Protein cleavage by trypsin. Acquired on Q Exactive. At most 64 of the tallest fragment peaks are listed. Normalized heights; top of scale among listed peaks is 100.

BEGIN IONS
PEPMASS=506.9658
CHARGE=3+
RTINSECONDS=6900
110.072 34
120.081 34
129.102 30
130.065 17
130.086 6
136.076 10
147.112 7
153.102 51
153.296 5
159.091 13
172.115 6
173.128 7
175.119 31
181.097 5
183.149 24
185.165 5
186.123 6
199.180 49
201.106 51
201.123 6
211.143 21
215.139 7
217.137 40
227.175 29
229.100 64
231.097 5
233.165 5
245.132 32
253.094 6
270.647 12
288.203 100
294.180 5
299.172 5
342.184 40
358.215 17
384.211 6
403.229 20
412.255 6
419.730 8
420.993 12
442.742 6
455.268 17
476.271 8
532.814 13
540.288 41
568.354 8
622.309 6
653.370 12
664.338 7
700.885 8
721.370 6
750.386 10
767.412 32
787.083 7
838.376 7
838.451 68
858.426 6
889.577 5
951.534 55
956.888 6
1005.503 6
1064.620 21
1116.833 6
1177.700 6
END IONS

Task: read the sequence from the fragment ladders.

Precursor (3+) at m/z 506.9658: neutral mass 1517.876 Da.

Reading the y ions from the C-terminus, with water plus a proton (19.018) as the start:
y1 175.119: +156.101 = R
y2 288.203: +113.084 = L/I
y3 403.229: +115.026 = D
y4 540.288: +137.059 = H
y5 653.370: +113.082 = L/I
y6 767.412: +114.042 = N
y7 838.451: +71.039 = A
y8 951.534: +113.083 = L/I
y9 1064.620: +113.086 = L/I
y10 1177.700: +113.080 = L/I
Remaining mass between the last y ion and MH+: 341.18 = an unresolved gap

With a proton (1.007) as the starting point, the b ladder from the N-terminus reads:
b2 211.143: +210.136 = a gap (could be L/I + P, in either order)
b3 342.184: +131.041 = M
b4 455.268: +113.084 = L/I
b5 568.354: +113.086 = L/I

Combined: {210.136}MLLLANLHDLR. These steps give only the mass of each gap. L is written for L/I.

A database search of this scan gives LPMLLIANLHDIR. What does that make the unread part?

Gap 210.136 -> LP (210.137)
Whole peptide: calculated 1517.875 Da, measured 1517.876.

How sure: 99%
Peak assignments:
* 175.119 = y1
* 288.203 = y2
* 403.229 = y3
* 540.288 = y4
* 270.647 = y4++
* 653.370 = y5
* 767.412 = y6
* 384.211 = y6++
* 838.451 = y7
* 419.730 = y7++
* 951.534 = y8
* 476.271 = y8++
* 1064.620 = y9
* 532.814 = y9++
* 1177.700 = y10
* 211.143 = b2
* 342.184 = b3
* 455.268 = b4
* 568.354 = b5
* 750.386 = y6-NH3
* 183.149 = a2
* 199.180 = int LL-CO
* 201.106 = int PM-CO
* 217.137 = int ML-CO
* 227.175 = int LL
* 229.100 = int PM
* 245.132 = int ML
* 253.094 = int HD
* 299.172 = int IAN
* 358.215 = int MLL
* 412.255 = int LIAN
* 110.072 = H immonium